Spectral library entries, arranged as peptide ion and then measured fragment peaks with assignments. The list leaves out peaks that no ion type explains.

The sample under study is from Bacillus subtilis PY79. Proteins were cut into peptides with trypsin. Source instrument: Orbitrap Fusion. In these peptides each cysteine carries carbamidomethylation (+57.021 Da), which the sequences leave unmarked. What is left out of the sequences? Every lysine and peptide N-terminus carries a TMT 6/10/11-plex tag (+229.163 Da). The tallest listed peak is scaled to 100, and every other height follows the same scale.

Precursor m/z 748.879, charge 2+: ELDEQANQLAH
```text
x 101.071; abundance 9; ion imm(Q)
x 110.072; abundance 52; ion imm(H)
x 156.077; abundance 99; ion y1
x 209.104; abundance 13; ion y2-H2O
x 227.115; abundance 35; ion y2
x 230.171; abundance 70; ion cleaved tag
x 243.110; abundance 7; ion internal-NQ
x 331.219; abundance 9; ion a1
x 340.199; abundance 5; ion y3
x 359.214; abundance 23; ion b1
x 472.299; abundance 25; ion b2
x 587.326; abundance 100; ion b3
x 688.373; abundance 11; ion a4
x 716.369; abundance 74; ion b4
x 816.433; abundance 20; ion a5
x 826.419; abundance 6; ion b5-H2O
x 844.428; abundance 89; ion b5
x 887.471; abundance 9; ion a6
x 915.465; abundance 66; ion b6
x 1001.514; abundance 12; ion a7
x 1012.485; abundance 5; ion b7-NH3
x 1029.508; abundance 64; ion b7
x 1121.535; abundance 6; ion y10-NH3
x 1129.572; abundance 15; ion a8
x 1157.567; abundance 54; ion b8
x 1270.654; abundance 6; ion b9
```
Certainty: 0.99